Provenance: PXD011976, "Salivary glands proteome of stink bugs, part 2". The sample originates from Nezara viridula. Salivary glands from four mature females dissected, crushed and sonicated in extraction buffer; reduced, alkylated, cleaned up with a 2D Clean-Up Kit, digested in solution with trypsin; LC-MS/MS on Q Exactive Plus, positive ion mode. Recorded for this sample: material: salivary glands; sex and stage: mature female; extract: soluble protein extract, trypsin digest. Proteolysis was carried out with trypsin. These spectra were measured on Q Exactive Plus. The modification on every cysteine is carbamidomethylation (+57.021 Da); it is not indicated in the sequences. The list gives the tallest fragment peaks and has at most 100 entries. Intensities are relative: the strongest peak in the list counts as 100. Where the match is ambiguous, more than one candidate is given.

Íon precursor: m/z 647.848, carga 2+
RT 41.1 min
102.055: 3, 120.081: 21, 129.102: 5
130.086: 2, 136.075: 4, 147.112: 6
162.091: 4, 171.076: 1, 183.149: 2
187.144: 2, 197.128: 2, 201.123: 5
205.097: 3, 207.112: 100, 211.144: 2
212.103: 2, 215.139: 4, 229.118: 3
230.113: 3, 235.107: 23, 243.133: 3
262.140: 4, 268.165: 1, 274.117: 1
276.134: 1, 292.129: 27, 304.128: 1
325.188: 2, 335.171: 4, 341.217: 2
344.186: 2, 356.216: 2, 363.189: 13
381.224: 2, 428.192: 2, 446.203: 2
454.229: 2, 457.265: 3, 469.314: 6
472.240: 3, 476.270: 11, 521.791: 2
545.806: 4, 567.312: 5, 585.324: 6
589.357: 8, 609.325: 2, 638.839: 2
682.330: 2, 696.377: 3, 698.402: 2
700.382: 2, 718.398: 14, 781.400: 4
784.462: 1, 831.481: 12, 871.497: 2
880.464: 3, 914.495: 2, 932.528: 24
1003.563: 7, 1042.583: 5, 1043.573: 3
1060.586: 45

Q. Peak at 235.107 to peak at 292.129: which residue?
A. Between the peaks lies a gap of 57.022, matching glycine (G), for which the residue mass is 57.021.

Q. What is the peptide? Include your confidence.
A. SFGATLEIITDK (confidence 99%)

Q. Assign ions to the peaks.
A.
ion	m/z
y1 +K	147.11
y2 +D	262.14
y3 +T	363.19
y4 +I	476.27
y5 +I	589.36
y6 +E	718.40
y7 +L	831.48
y8 +T	932.53
y9 +A	1003.56
y10 +G	1060.59
b2 +SF	235.11
b3 +G	292.13
y1-H2O	129.10
y1-NH3	130.09
y6-H2O	700.38
y10-H2O	1042.58
y10-H2O++	521.79
b3-H2O	274.12
b5-H2O	446.20
b9-H2O	914.50
a2	207.11
precursor-H2O++	638.84
int TL-CO	187.14
int TL-H2O	197.13
int FG	205.10
int GAT-H2O	212.10
int TL	215.14
int GAT	230.11
int LE	243.13
int FGA	276.13
int LEI	356.22
int TLEI	457.27
immonium E	102.06
immonium F	120.08

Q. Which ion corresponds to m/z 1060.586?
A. Identity of m/z 1060.586: y10 - the last 10 residues (GATLEIITDK), charge 1+.

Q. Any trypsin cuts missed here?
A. It has none.

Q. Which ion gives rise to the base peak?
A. The m/z 207.112 peak is a2, meaning the first 2 residues (SF), charge 1+, minus CO.